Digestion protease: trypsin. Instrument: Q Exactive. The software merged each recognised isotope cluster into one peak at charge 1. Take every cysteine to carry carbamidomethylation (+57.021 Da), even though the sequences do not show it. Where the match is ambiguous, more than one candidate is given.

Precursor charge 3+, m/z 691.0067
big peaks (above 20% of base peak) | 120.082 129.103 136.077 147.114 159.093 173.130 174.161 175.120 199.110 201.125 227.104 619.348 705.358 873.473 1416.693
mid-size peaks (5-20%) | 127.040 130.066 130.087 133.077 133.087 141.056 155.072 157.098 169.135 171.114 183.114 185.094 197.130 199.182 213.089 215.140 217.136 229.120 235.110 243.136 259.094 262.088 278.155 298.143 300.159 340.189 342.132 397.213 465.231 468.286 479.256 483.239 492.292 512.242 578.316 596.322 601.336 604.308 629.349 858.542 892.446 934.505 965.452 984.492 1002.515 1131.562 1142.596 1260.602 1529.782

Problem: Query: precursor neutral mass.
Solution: Taking the proton mass 1.00728 off the m/z and then multiplying by 3 gives 2069.998 Da.

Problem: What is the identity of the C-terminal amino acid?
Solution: Lysine, symbol K.

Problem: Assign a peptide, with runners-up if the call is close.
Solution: LSDPELGVEEEPFHTIMK - confident

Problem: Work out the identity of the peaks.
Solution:
120.08,immonium F
129.10,y1-H2O
130.09,y1-NH3
147.11,y1
173.13,a2
183.11,b2-H2O
201.13,b2
278.16,y2
298.14,b3-H2O
300.16,int ELG
340.19,int PEL
342.13,int DPE
397.21,int PELG
483.24,int PFHT
492.29,y4
596.32,int PFHTI
629.35,y5
873.47,y7
1002.52,y8
1131.56,y9
1260.60,y10
1416.69,y12
1529.78,y13

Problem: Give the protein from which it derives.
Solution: Condensin complex subunit 1 (NCAPD2, Q15021), residues 1174 to 1191.

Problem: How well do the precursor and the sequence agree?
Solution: The calculated value is m/z 691.0066, and the resulting error is +0.2 ppm.